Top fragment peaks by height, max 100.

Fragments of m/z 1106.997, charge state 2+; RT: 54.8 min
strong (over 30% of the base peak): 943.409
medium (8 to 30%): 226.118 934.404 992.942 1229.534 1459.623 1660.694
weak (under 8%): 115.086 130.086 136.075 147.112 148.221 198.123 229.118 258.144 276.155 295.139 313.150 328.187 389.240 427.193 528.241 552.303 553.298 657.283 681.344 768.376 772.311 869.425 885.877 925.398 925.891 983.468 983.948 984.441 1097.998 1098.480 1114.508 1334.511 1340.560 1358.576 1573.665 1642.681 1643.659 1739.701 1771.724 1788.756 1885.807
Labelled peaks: [(147.11, "y1"), (276.16, "y2"), (389.24, "y3"), (552.30, "y4"), (681.34, "y5"), (768.38, "y6"), (869.43, "y7"), (983.47, "y8"), (1114.51, "y9"), (1229.53, "y10"), (1358.58, "y11"), (1459.62, "y12"), (1573.67, "y13"), (1660.69, "y14"), (1788.76, "y15"), (1885.81, "y16"), (943.41, "y16++"), (992.94, "y17++"), (229.12, "b2"), (328.19, "b3"), (553.30, "b5"), (130.09, "y1-NH3"), (258.14, "y2-H2O"), (1340.56, "y11-H2O"), (1642.68, "y14-H2O"), (1771.72, "y15-NH3"), (885.88, "y15-H2O++"), (934.40, "y16-H2O++"), (1098.00, "prec-H2O++"), (1098.48, "prec-NH3++"), (198.12, "internal PQ-CO"), (226.12, "internal PQ"), (295.14, "internal PQS-H2O"), (313.15, "internal PQS"), (427.19, "internal PQSN"), (528.24, "internal PQSNT"), (657.28, "internal PQSNTE"), (136.08, "Imm-Y")]
Peptide matches:
#1 LDVPQSNTEDMNTSEYLEK [0.99]
Modified residues: none; Intensity explained: 93%; Backbone bonds with an ion: 17 of 18; Residues the ladder does not order: L1-D2

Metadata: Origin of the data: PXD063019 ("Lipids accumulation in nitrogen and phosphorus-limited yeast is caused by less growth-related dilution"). The study covers Yarrowia lipolytica and Rhodotorula toruloides. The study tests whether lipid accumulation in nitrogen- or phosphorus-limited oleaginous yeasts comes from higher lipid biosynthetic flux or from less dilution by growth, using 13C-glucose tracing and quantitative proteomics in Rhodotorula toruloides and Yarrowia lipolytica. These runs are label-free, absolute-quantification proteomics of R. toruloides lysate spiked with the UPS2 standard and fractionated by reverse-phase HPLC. For digestion, trypsin was used. Ion dissociation was performed by HCD.